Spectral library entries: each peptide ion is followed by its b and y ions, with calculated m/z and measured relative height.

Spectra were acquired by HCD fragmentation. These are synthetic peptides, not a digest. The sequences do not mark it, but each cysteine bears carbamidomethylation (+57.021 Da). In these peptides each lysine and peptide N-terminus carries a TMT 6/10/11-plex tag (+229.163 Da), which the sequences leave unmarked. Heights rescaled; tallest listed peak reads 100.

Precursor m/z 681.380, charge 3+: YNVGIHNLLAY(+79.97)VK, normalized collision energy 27
-----
376.276:16 y1
395.209:2 y4++
451.751:4 y5++
457.258:23 b6++
475.344:11 y2
514.280:60 b7++
565.315:1 y7++
570.822:100 b8++
627.364:63 b9++
633.844:11 y8++
662.882:28 b10++
690.386:1 y9++
718.374:21 y3
776.450:11 b5
784.397:15 b11++
789.411:49 y4
825.453:1 y12++
833.931:7 b12++
902.495:32 y5
913.509:4 b6
1015.579:7 y6
1129.622:6 y7
1140.636:2 b8
-----

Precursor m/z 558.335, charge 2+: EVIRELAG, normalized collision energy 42
-----
147.076:26 y2
260.160:3 y3
359.213:52 b1
364.237:48 b4++
428.758:31 b5++
458.281:100 b2
485.300:14 b6++
520.819:11 b7++
545.304:11 y5
571.365:57 b3
658.388:15 y6
727.466:1 b4
757.457:36 y7
856.509:3 b5
-----

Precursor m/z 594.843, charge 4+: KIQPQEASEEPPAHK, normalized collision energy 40
-----
257.171:39 y2++
292.690:14 y3++
294.218:7 b1++
341.216:45 y4++
350.760:12 b2++
376.276:100 y1
389.742:71 y5++
414.789:61 b3++
463.315:6 b4++
513.335:72 y2
527.345:46 b5++
584.372:40 y3
587.428:12 b1
591.866:78 b6++
627.385:58 b7++
670.901:41 b8++
681.424:61 y4
700.512:7 b2
735.422:43 b9++
778.477:21 y5
799.943:29 b10++
828.571:27 b3
-----

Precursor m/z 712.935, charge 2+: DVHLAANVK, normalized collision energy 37
-----
345.197:100 b1
376.276:65 y1
444.266:68 b2
475.344:18 y2
491.306:5 y7++
581.324:95 b3
589.387:33 y3
660.424:46 y4
694.409:54 b4
731.461:85 y5
765.446:34 b5
836.483:17 b6
844.545:43 y6
950.526:24 b7
981.604:30 y7
1049.594:11 b8
1080.673:16 y8
-----

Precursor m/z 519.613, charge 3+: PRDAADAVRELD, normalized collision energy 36
-----
134.045:9 y1
242.166:6 b2++
247.129:5 y2
299.679:51 b3++
335.198:7 b4++
370.716:6 b5++
428.230:100 b6++
463.748:27 b7++
513.282:21 b8++
532.273:8 y4
631.341:11 y5
702.378:59 y6
817.405:18 y7
888.442:5 y8
959.479:13 y9
-----

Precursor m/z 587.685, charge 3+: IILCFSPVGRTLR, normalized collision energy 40
-----
175.119:82 y1
288.203:8 y2
301.690:4 y5++
343.254:63 b1
389.251:8 y3
399.751:15 y7++
443.267:4 y8++
456.338:94 b2
569.422:100 b3
596.816:8 y10++
653.358:19 y11++
686.902:7 b10++
709.900:38 y12++
729.453:73 b4
793.968:11 b12++
798.494:16 y7
876.521:15 b5
885.526:7 y8
963.553:13 b6
1032.595:8 y9
1192.625:6 y10
1305.710:5 y11
-----

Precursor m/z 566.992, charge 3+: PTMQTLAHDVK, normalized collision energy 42
-----
364.219:26 y4++
376.276:85 y1
399.737:4 y5++
428.271:38 b2
475.344:100 y2
559.311:60 b3
590.371:92 y3
612.816:5 b9++
687.370:64 b4
727.430:27 y4
788.417:58 b5
798.467:18 y5
901.501:25 b6
972.539:21 b7
-----

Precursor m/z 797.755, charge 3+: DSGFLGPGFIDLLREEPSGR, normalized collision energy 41
-----
175.119:36 y1
232.140:9 y2
319.172:4 y3
345.197:38 b1
415.709:3 y7++
416.225:100 y4
432.229:13 b2
472.251:9 y8++
489.251:39 b3
528.793:64 y9++
545.268:19 y5
586.307:4 y10++
636.319:70 b4
642.849:2 y11++
674.310:17 y6
716.383:1 y12++
744.894:1 y13++
749.403:32 b5
793.420:6 y14++
806.425:40 b6
821.931:6 y15++
859.477:2 b14++
878.473:3 y16++
903.477:2 b7
943.496:1 y8
960.499:13 b8
980.518:2 y18++
988.520:2 b16++
1024.034:7 y19++
1056.580:4 y9
1107.567:5 b9
1109.073:1 b19++
1171.607:1 y10
1335.678:2 b11
-----